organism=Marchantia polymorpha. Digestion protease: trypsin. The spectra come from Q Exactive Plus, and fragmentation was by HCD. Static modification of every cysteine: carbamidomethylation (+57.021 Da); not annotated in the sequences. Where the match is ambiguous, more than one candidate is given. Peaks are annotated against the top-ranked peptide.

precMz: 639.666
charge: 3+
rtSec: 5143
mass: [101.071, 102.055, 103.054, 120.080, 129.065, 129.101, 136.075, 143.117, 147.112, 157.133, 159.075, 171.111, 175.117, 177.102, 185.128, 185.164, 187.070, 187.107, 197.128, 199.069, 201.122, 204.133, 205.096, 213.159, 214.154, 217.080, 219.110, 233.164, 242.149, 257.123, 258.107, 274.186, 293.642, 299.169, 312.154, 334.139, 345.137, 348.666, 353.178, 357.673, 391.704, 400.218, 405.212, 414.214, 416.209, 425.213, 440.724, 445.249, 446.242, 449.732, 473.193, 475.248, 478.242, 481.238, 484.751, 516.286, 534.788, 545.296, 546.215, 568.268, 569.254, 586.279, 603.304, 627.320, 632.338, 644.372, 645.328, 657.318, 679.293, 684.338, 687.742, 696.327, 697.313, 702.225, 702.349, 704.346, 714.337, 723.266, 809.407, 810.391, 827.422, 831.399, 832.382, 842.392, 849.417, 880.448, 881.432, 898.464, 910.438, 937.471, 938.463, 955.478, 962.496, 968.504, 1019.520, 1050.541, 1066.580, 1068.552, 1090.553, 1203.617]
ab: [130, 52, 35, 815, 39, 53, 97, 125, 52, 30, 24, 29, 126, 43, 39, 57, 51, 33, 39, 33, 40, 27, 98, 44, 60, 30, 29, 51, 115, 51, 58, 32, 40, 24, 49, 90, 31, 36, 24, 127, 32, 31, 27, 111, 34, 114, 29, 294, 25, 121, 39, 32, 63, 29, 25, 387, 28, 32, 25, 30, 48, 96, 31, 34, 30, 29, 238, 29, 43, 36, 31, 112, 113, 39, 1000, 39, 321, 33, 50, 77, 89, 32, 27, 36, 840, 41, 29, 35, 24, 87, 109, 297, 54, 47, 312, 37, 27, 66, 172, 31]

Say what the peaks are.
- y1 +R, 175.117
- y2 +V, 274.186
- y4 +GN, 445.249
- y5 +A, 516.286
- y6 +E, 645.328
- y7 +G, 702.349
- y8 +F, 849.417
- y8^2+, 425.213
- y9 +I, 962.496
- y10 +G, 1019.520
- y11 +A, 1090.553
- b2 +QL, 242.149
- b5 +SEQ, 586.279
- b6 +Q, 714.337
- b7 +I, 827.422
- b8 +A, 898.464
- b9 +G, 955.478
- y6-H2O, 627.320
- y7-H2O, 684.338
- y8-H2O, 831.399
- y8-NH3, 832.382
- y8-H2O^2+, 416.209
- b3-NH3, 312.154
- b5-H2O, 568.268
- b5-NH3, 569.254
- b6-H2O, 696.327
- b6-NH3, 697.313
- b7-H2O, 809.407
- b7-NH3, 810.391
- b8-H2O, 880.448
- b8-NH3, 881.432
- b9-H2O, 937.471
- a1, 101.071
- a2, 214.154
- internal-AG, 129.065
- internal-GI-CO, 143.117
- internal-IA-CO, 157.133
- internal-GE-CO, 159.075
- internal-GI, 171.111
- internal-FG-CO, 177.102
- internal-IA, 185.128
- internal-GE, 187.070
- internal-SE-H2O, 199.069
- internal-LS, 201.122
- internal-FG, 205.096
- internal-SE, 217.080
- internal-QQ, 257.123
- internal-EQ, 258.107
- internal-FGE, 334.139
- internal-SEQ, 345.137
- internal-SEQQ, 473.193
- Imm-E, 102.055
- Imm-F, 120.080

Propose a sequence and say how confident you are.
QLSEQQIAGIFGEAGNVR
Confidence in the match: 0.99

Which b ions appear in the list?
b2, b5, b6, b7, b8 and b9.

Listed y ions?
y1, y2, y4, y5, y6, y7, y8, y9, y10 and y11.

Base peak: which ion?
The ion y7 gives the peak at m/z 702.349; it corresponds to the last 7 residues (GEAGNVR), charge 1+.

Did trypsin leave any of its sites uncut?
No site was missed.